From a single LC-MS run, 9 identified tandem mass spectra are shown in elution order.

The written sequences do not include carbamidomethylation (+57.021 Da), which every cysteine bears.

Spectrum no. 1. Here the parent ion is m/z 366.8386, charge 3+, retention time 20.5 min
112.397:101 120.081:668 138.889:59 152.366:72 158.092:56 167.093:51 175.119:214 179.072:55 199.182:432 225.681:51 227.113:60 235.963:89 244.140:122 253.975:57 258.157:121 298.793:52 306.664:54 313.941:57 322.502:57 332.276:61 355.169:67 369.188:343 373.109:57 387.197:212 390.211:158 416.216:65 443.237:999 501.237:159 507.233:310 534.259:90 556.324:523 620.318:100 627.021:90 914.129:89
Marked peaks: {"120.08": "F immonium", "158.09": "y1-17", "175.12": "y1", "227.11": "b2-17", "244.14": "b2", "258.16": "y2-64", "355.17": "b3-18", "387.20": "y3-64", "501.24": "b4"}
First choice: SREQFEM(ox)R [probable]

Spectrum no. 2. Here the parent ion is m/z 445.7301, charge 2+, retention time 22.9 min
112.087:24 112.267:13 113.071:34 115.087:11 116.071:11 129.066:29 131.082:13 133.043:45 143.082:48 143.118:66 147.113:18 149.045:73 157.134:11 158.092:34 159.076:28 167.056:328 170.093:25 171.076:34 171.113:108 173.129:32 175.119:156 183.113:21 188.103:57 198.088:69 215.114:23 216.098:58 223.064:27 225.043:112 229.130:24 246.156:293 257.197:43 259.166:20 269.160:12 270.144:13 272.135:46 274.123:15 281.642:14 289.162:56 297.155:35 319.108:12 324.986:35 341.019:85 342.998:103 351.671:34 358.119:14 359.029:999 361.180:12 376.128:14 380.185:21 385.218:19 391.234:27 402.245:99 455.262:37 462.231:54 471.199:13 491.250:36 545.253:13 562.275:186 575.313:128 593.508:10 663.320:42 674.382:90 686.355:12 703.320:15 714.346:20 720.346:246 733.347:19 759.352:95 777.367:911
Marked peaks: {"112.09": "R-17 immonium", "133.04": "C(cam) immonium", "143.12": "a2", "158.09": "y1-17", "171.11": "b2", "175.12": "y1", "198.09": "internal-GGT-18", "216.10": "internal-GGT", "272.14": "y2-17", "281.64": "y4^2+", "289.16": "y2", "319.11": "internal-GTC", "351.67": "y6-18^2+", "376.13": "internal-GGTC", "380.19": "y7-18^2+", "385.22": "y3-17", "402.25": "y3", "471.20": "b5-18", "545.25": "y4-17", "562.28": "y4", "663.32": "y5", "703.32": "y6-17", "720.35": "y6", "759.35": "y7-18", "777.37": "y7"}
First choice: LGGTCLNR [secure]

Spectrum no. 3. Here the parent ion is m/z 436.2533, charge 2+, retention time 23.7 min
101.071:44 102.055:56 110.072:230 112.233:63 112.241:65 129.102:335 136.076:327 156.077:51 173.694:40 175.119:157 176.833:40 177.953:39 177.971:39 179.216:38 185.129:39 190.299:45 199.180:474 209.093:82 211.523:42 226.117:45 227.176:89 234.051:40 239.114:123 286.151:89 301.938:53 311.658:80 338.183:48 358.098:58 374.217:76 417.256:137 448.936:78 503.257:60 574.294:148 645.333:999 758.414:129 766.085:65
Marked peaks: {"101.07": "Q immonium", "102.06": "E immonium", "175.12": "y1", "185.13": "internal-LA", "199.18": "a2", "227.18": "b2", "286.15": "y2-17", "374.22": "y3", "503.26": "y4", "574.29": "y5", "645.33": "y6", "758.41": "y7"}
First choice: LLAAEAQR [secure]

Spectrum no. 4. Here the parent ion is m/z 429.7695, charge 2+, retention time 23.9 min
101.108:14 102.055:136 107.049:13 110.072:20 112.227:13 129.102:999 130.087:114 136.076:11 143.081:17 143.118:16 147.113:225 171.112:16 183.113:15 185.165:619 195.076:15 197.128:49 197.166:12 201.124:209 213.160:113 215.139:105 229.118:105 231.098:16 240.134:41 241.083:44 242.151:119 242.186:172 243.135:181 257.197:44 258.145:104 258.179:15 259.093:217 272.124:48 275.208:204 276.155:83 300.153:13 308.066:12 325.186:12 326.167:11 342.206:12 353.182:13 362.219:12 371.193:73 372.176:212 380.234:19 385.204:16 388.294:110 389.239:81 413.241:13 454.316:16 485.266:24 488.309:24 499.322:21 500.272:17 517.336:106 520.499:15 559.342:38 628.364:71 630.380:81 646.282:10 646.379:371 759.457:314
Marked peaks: {"101.11": "K immonium", "102.06": "E immonium", "129.10": "y1-18", "130.09": "y1-17", "147.11": "y1", "185.17": "a2", "213.16": "b2", "257.20": "y2-18", "258.18": "y2-17", "275.21": "y2", "342.21": "b3", "372.18": "internal-LEE", "380.23": "y6^2+", "388.29": "y3", "499.32": "y4-18", "500.27": "internal-EELK", "517.34": "y4", "628.36": "y5-18", "646.38": "y5", "759.46": "y6"}
First choice: VLEELKK [secure]

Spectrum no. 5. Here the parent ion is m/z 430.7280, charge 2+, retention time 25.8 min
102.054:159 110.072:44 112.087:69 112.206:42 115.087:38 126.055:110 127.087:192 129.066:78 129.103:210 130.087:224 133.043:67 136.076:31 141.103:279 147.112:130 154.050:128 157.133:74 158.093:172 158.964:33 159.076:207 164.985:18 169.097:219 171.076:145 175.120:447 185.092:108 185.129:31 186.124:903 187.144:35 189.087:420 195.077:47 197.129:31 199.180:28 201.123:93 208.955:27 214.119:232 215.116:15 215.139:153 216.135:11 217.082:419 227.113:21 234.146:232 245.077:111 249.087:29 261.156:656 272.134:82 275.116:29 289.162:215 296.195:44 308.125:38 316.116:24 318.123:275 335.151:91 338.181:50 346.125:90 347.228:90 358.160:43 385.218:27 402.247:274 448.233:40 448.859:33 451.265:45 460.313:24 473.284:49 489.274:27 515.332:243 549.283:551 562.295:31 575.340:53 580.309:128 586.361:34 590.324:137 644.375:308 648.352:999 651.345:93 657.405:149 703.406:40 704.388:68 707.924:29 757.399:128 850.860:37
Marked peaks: {"102.05": "E immonium", "112.09": "R-17 immonium", "158.09": "y1-17", "175.12": "y1", "189.09": "a2", "215.12": "y2-17", "217.08": "b2", "272.13": "y3-17", "289.16": "y3", "346.13": "b3", "385.22": "y4-17", "402.25": "y4", "515.33": "y5", "644.38": "y6"}
First choice: SEEILGGR [probable]

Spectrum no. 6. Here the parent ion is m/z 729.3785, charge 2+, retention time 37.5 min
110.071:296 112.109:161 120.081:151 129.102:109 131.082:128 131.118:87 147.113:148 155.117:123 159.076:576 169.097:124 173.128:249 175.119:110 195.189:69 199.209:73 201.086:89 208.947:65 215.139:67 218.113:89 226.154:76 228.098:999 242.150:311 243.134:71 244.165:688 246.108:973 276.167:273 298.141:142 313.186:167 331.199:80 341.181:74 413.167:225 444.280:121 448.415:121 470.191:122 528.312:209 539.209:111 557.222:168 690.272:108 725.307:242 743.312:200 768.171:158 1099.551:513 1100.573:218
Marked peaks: {"129.10": "y1-18", "131.08": "a2", "147.11": "y1", "159.08": "b2", "169.10": "internal-PA", "201.09": "internal-AE", "218.11": "a3", "226.15": "y2-18", "228.10": "b3-18", "244.17": "y2", "246.11": "b3", "298.14": "internal-PAE", "341.18": "b4-18", "413.17": "internal-PAED", "444.28": "y4", "470.19": "internal-PAEDG", "557.22": "internal-PAEDGS"}
First choice: TGSIPAEDGSVSIPK [probable]

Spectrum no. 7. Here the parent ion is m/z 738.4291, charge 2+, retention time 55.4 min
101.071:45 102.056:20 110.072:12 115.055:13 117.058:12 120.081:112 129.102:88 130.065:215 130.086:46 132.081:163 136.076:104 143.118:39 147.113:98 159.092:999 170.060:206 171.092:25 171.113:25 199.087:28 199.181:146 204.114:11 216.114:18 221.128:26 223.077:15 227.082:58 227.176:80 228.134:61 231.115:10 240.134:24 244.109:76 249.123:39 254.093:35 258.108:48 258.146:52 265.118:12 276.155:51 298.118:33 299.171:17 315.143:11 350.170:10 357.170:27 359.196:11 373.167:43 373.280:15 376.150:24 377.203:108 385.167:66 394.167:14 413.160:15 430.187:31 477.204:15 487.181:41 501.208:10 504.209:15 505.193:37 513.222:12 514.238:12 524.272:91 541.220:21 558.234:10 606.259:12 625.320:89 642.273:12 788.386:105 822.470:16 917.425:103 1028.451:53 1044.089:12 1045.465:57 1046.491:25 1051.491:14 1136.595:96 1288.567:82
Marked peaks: {"102.06": "E immonium", "120.08": "F immonium", "129.10": "y1-18", "130.09": "y1-17", "147.11": "y1", "199.18": "a2", "227.18": "b2", "373.28": "y3", "822.47": "y7", "1136.60": "y11"}
First choice: LIIGGAENSTFILK [probable]

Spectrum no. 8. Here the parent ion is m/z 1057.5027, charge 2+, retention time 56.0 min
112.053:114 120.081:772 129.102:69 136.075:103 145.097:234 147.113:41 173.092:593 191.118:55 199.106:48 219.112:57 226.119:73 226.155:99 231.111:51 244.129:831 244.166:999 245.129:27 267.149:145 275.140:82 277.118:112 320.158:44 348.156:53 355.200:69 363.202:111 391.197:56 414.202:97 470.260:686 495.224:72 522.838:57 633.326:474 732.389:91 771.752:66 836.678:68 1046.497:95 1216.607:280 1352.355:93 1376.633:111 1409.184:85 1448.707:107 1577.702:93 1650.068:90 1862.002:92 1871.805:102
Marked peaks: {"120.08": "F immonium", "129.10": "y1-18", "136.08": "Y immonium", "145.10": "a2", "147.11": "y1", "173.09": "b2", "191.12": "internal-AF-28", "219.11": "internal-AF", "226.12": "b3-18", "226.16": "y2-18", "244.13": "b3", "244.17": "y2", "277.12": "internal-FE", "348.16": "internal-FEA", "355.20": "y3-18", "363.20": "a4", "391.20": "b4", "470.26": "y4", "495.22": "internal-AFFE", "633.33": "y5", "732.39": "y6", "1046.50": "y9", "1216.61": "y11", "1376.63": "y12"}
First choice: TAAFFEACGINAEVYPEPK [secure]

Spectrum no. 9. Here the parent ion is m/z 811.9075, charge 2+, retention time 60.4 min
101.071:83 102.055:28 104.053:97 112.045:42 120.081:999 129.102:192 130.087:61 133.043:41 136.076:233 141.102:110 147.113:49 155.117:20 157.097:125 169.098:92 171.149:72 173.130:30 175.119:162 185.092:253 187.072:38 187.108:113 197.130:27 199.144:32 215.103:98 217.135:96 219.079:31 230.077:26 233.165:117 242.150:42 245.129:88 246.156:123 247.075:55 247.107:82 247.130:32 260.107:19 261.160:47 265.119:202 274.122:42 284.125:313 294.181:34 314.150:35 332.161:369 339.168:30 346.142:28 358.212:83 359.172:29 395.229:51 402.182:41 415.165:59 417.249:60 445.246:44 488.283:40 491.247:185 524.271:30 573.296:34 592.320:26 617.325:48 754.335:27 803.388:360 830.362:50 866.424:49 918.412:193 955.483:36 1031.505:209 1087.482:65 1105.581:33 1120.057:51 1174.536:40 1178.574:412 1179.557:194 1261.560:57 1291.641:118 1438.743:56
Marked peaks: {"102.06": "E immonium", "120.08": "F immonium", "157.10": "a2", "175.12": "y1", "185.09": "b2", "187.07": "internal-GE", "217.14": "internal-PF-28", "233.17": "internal-FI-28", "245.13": "internal-PF", "246.16": "y2", "261.16": "internal-FI", "314.15": "b3-18", "332.16": "b3", "358.21": "internal-PFI", "417.25": "a4", "445.25": "b4", "488.28": "y4", "592.32": "b5", "617.33": "y5", "803.39": "y7", "918.41": "y8", "1031.51": "y9", "1178.57": "y10", "1291.64": "y11", "1438.74": "y12"}
First choice: SPFIFIDGEEIEAR [secure]

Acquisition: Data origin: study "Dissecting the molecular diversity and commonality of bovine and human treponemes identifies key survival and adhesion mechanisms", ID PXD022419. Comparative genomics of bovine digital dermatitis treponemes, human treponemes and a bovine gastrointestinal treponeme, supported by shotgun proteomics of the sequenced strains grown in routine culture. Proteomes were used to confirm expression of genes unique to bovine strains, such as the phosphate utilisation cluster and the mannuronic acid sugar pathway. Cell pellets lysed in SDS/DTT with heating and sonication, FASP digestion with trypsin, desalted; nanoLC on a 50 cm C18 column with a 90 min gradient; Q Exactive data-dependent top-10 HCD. Sample conditions: organism: Treponema pedis; material: cell pellet. Protease: trypsin. Instrument used: Q Exactive.